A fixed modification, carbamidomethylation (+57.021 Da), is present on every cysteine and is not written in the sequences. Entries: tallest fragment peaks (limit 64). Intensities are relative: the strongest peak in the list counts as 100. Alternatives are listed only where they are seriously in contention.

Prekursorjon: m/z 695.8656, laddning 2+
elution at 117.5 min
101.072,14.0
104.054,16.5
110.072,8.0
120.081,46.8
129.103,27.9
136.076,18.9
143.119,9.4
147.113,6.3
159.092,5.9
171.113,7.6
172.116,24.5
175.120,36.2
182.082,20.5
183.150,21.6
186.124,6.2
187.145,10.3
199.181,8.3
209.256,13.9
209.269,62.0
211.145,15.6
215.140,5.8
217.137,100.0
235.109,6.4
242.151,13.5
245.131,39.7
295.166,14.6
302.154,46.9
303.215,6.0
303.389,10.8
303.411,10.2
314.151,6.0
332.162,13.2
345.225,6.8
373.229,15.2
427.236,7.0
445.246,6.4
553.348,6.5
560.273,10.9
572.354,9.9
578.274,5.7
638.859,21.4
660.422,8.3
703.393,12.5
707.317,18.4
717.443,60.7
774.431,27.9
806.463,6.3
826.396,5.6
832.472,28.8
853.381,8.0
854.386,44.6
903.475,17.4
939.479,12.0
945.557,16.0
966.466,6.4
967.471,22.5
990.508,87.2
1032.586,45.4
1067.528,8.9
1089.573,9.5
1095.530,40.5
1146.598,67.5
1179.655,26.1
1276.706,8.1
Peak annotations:
- 104.05: imm M
- 175.12: y1+
- 217.14: a2+
- 245.13: b2+
- 302.15: b3+
- 345.23: y3+
- 572.35: y5+
- 703.39: y6+
- 774.43: y7+
- 903.48: y8+
- 990.51: y9+
- 1089.57: y10+
- 1146.60: y11+
Sequences that fit: {"MIGVSEAMNLAVR": "99%"}
Modifications: none
Molecular formula: C58H103N17O18S2
Calculated mass: 1389.7108 Da
Mass error: +4.2 ppm
Bond coverage: 9 of 12
Precursor neutral mass: 1389.717 Da
Cleavage: one end was not made by the enzyme

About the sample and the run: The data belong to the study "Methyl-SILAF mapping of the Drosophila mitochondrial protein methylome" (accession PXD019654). Source species: Drosophila melanogaster. Protein cleavage by trypsin. Spectra were acquired by HCD fragmentation.